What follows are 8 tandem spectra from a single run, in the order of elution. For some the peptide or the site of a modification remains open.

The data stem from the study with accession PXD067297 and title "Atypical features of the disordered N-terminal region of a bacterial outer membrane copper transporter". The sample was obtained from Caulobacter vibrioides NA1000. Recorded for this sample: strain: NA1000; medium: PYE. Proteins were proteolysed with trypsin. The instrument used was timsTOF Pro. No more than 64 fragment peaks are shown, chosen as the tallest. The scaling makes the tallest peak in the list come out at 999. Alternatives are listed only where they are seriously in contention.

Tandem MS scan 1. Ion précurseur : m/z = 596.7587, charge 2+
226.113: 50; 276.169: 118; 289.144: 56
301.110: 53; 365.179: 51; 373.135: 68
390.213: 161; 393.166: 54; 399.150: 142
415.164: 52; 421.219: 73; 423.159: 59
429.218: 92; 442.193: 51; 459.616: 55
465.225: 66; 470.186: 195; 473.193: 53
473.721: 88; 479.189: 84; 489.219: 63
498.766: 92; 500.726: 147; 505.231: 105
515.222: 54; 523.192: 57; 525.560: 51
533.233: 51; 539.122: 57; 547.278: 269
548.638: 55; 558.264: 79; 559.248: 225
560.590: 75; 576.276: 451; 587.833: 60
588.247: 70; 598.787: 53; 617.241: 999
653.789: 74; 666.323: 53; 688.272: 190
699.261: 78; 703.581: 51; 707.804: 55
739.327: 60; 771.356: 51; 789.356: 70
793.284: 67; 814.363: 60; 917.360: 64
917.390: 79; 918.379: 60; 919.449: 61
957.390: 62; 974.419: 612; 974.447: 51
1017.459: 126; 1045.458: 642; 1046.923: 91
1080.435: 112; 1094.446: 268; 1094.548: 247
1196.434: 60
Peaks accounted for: 617.241 = y6; 688.272 = y7; 917.360 = y9; 276.169 = b2; 390.213 = b3; 505.231 = b4; 576.276 = b5; 917.390 = b8; 974.419 = b9; 1045.458 = b10; 558.264 = b5-H2O; 559.248 = b5-NH3; 957.390 = b9-NH3; 1017.459 = a10; 588.247 = parent-NH3++; 373.135 = internal DEGA; 399.150 = internal DAPD; 470.186 = internal PDEGA
Sequence: FKNDAPDEGAE (0.99)
Matched intensity: 55%

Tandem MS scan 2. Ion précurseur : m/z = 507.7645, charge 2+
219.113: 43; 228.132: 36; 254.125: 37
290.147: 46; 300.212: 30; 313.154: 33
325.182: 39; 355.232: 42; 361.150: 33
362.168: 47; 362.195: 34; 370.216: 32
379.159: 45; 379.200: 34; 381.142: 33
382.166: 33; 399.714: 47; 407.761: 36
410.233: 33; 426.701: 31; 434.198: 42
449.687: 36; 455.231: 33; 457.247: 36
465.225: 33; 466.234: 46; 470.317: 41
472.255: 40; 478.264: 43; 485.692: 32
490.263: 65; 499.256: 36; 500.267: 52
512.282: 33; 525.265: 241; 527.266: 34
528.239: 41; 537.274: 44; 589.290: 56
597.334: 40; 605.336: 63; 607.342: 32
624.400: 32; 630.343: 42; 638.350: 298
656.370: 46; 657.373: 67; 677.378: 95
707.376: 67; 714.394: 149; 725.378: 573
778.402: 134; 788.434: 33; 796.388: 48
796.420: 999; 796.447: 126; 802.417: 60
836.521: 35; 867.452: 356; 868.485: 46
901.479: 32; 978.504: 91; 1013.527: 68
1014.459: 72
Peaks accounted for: 525.265 = y4; 638.350 = y5; 725.378 = y6; 796.420 = y7; 867.452 = y8; 219.113 = b2; 290.147 = b3; 490.263 = b5; 707.376 = y6-H2O; 778.402 = y7-H2O; 472.255 = b5-H2O; 499.256 = parent-NH3++; 361.150 = internal YTN-H2O; 379.159 = internal YTN
Sequence: FAASLYTNK (0.99)
Matched intensity: 56%

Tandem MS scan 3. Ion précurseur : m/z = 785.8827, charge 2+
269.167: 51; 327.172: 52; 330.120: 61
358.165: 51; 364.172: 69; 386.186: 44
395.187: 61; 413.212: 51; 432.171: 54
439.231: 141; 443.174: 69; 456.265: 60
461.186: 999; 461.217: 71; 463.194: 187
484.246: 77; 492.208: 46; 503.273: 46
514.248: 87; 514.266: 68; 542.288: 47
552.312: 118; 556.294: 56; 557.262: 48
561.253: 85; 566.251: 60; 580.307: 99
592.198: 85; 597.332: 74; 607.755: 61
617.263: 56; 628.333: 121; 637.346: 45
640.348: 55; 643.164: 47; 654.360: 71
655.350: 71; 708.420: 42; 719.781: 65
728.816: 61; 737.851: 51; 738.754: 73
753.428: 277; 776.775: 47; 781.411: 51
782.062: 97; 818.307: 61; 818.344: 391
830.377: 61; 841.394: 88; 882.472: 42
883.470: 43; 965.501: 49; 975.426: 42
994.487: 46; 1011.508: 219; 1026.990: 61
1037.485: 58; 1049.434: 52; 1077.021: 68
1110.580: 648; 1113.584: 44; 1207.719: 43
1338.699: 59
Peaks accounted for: 461.186 = y4; 818.344 = y7; 484.246 = b6; 597.332 = b7; 654.360 = b8; 753.428 = b9; 882.472 = b10; 1011.508 = b11; 1110.580 = b12; 443.174 = y4-H2O; 580.307 = b7-NH3; 994.487 = b11-NH3; 883.470 = b10 iso1
Sequence: VGGGNVIGVEEVPESE (0.90)
Matched intensity: 48%

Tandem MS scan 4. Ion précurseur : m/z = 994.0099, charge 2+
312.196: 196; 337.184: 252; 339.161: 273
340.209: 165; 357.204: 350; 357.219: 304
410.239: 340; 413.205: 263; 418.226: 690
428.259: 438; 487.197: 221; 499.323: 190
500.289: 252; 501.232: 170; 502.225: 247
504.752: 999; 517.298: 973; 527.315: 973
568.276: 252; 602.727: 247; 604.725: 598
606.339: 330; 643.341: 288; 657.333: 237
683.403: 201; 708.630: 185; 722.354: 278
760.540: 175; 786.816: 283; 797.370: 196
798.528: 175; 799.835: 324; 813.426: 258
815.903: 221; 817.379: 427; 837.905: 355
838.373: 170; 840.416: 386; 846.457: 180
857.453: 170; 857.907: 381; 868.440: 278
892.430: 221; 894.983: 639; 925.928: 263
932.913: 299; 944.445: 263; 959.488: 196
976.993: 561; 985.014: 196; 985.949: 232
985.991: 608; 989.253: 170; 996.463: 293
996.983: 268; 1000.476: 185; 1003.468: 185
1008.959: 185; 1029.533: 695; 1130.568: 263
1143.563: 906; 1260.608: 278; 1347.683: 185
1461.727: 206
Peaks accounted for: 418.226 = y4; 517.298 = y5; 1029.533 = y10; 1130.568 = y11; 815.903 = y16++; 357.219 = b4; 527.315 = b6; 857.453 = b9; 1143.563 = b12; 722.354 = y14-NH3++; 857.907 = y17-NH3++; 410.239 = b5-H2O; 840.416 = b9-NH3; 499.323 = a6; 985.014 = parent-H2O++
Sequence: GVVTAVDNTTGQPMVVVDGK (0.75); anything else (0.25)

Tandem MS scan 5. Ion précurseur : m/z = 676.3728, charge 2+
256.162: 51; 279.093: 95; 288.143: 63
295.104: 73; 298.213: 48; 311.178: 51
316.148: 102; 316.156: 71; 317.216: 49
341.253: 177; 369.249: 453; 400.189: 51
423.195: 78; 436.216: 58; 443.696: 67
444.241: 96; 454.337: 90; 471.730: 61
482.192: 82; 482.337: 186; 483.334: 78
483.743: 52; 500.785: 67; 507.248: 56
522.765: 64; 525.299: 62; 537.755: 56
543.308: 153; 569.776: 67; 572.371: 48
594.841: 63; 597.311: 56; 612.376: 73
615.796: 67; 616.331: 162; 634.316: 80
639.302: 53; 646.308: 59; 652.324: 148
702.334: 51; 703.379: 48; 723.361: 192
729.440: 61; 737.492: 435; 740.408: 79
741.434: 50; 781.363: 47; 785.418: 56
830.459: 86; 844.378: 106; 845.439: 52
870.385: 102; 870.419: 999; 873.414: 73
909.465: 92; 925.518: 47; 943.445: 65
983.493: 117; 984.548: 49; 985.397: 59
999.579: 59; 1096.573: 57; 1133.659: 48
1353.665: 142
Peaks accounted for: 543.308 = y5; 870.419 = y8; 983.493 = y9; 1096.573 = y10; 256.162 = b3; 369.249 = b4; 482.337 = b5; 1133.659 = b11; 525.299 = y5-H2O; 483.743 = y9-NH3++; 341.253 = a4; 454.337 = a5; 298.213 = internal ALI; 652.324 = internal PDDPKV
Sequence: LAALIPDDPKVAE (0.75); anything else (0.25)

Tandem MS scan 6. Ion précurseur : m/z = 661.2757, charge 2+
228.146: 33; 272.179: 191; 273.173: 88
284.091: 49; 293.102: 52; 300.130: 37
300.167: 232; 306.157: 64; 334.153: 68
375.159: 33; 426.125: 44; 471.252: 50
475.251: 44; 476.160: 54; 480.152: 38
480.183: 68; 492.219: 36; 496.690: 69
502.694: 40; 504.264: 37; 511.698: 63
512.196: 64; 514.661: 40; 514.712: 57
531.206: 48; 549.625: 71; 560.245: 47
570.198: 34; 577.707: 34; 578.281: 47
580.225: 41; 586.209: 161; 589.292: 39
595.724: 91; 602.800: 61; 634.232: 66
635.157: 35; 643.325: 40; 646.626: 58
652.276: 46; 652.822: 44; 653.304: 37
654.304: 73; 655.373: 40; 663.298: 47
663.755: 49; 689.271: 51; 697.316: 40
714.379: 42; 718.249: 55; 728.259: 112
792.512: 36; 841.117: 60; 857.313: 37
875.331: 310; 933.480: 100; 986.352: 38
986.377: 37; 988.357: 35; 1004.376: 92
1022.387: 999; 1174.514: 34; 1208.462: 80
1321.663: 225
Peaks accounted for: 586.209 = y5; 875.331 = y8; 1022.387 = y9; 511.698 = y9++; 1208.462 = y10; 300.167 = b2; 504.264 = b4; 1174.514 = b10; 857.313 = y8-H2O; 1004.376 = y9-H2O; 502.694 = y9-H2O++; 595.724 = y10-H2O++; 272.179 = a2; 652.276 = parent-H2O++; 334.153 = internal WF; 512.196 = y9++ iso1
Sequence: LWFGTMHDGEE (0.99)
Matched intensity: 50%

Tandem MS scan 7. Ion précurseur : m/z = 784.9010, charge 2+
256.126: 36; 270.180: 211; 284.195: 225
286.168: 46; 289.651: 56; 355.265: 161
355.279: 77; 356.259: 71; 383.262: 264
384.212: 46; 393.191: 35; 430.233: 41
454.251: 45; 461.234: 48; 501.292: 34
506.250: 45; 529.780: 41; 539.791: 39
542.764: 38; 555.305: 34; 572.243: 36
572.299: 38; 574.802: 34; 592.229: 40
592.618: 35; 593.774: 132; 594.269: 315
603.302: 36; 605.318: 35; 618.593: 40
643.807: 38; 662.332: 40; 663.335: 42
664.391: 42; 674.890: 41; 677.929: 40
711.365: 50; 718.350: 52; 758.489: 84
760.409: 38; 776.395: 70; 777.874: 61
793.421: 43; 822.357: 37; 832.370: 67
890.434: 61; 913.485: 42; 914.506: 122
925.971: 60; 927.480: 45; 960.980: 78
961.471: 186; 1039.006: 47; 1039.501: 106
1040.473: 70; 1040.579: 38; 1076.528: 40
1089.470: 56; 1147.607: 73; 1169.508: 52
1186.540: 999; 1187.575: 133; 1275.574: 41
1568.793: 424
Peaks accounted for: 832.370 = y7; 1089.470 = y9; 1186.540 = y10; 593.774 = y10++; 284.195 = b3; 383.262 = b4; 711.365 = b13++; 1169.508 = y10-NH3; 355.265 = a4; 776.395 = parent-NH3++; 1568.793 = parent; 270.180 = internal GLV
Sequence: IGLVPQELHTDAFE (0.75); anything else (0.25)

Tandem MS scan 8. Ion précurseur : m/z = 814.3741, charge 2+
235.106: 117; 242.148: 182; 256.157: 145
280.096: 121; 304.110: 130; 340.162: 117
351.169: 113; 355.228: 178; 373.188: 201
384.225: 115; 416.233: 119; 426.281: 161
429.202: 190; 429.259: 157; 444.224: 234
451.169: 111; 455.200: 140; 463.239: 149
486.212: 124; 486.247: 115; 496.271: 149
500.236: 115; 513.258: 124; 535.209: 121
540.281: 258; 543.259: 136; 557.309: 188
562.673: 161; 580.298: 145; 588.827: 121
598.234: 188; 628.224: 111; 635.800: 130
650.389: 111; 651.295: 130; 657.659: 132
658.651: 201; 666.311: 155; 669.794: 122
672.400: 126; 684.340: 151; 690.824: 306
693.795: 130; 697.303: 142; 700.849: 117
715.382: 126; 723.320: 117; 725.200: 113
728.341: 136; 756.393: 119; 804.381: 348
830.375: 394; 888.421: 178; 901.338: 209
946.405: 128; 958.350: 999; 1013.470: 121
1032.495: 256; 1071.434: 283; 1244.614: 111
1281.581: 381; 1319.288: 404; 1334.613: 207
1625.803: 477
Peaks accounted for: 628.224 = y7; 901.338 = y10; 958.350 = y11; 1071.434 = y12; 242.148 = b2; 373.188 = b3; 444.224 = b4; 557.309 = b5; 540.281 = b5-NH3; 416.233 = a4
Sequence: LQMALLGASDGDVAASA plus a potassium ion in place of a proton (+37.956 Da), site not determined (0.40); anything else (0.60)